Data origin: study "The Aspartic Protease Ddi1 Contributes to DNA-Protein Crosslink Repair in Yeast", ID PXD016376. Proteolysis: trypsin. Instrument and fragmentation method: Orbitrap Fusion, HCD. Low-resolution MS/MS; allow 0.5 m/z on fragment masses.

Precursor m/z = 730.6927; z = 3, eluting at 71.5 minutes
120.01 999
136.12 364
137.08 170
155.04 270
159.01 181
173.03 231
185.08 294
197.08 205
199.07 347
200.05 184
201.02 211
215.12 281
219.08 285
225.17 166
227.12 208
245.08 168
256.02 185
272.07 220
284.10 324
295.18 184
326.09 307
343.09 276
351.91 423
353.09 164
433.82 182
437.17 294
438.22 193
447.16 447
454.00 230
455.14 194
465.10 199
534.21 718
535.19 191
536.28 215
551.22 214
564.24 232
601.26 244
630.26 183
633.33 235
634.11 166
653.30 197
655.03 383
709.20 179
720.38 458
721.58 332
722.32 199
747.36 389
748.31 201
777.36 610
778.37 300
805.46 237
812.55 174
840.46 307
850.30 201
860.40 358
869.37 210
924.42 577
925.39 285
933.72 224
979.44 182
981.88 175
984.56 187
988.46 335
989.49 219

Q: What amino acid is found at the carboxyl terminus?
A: Arginine (R)

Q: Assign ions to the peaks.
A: 120.01 F immonium | 534.21 y5+ | 777.36 y8+ | 924.42 y9+ | 720.38 y7+ | 447.16 y4+ | 778.37 y8+ isotope | 437.17 a4+ | 925.39 y9+ isotope | 633.33 y6+ | 564.24 b5+ | 536.28 a5+ | 535.19 y5+ isotope | 984.56 y19-H2O++

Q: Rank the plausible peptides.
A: FGFIVMDGQGTLFGSVSGNTR 99%

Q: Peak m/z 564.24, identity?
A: m/z 564.24: b5+, the first 5 residues (FGFIV), charge 1+.

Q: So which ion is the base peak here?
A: The ion F immonium gives the peak at m/z 120.01; it corresponds to the immonium ion of phenylalanine.